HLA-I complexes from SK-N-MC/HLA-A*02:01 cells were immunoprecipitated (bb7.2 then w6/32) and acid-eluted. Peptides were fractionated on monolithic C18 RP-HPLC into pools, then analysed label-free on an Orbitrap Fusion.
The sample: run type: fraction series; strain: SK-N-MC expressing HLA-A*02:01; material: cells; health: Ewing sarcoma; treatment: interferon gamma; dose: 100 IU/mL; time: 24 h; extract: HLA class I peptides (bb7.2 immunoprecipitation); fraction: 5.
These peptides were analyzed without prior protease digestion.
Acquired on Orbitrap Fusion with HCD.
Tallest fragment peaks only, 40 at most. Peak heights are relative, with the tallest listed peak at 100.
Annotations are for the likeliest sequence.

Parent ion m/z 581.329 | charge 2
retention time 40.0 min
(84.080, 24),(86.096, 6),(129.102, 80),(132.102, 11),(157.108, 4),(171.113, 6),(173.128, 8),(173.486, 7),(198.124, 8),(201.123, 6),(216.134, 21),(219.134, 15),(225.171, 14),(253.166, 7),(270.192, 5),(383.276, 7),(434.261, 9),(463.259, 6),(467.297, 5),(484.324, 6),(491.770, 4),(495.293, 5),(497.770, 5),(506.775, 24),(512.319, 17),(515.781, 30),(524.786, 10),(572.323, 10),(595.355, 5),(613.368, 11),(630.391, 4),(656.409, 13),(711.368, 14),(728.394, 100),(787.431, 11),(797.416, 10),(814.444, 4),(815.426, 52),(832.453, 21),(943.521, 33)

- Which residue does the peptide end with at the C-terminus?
  Leucine or isoleucine, L/I.

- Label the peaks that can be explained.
  132.10 (y1 +L); 219.13 (y2 +S); 434.26 (y4 +SK); 270.19 (b2 +RL); 383.28 (b3 +L); 512.32 (b4 +E); 613.37 (b5 +T); 728.39 (b6 +D); 815.43 (b7 +S); 943.52 (b8 +K); 515.78 (b9^2 +S); 201.12 (y2-H2O); 253.17 (b2-NH3); 495.29 (b4-NH3); 595.36 (b5-H2O); 711.37 (b6-NH3); 797.42 (b7-H2O); 463.26 (b8-H2O^2); 506.78 (b9-H2O^2); 484.32 (a4); 787.43 (a7); 572.32 (precursor-H2O^2); 198.12 (internal-SK-H2O); 216.13 (internal-SK); 84.08 (Imm-K-NH3); 86.10 (Imm-L/I)

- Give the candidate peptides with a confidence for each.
  - RLLETDSKSL (prob. 99%)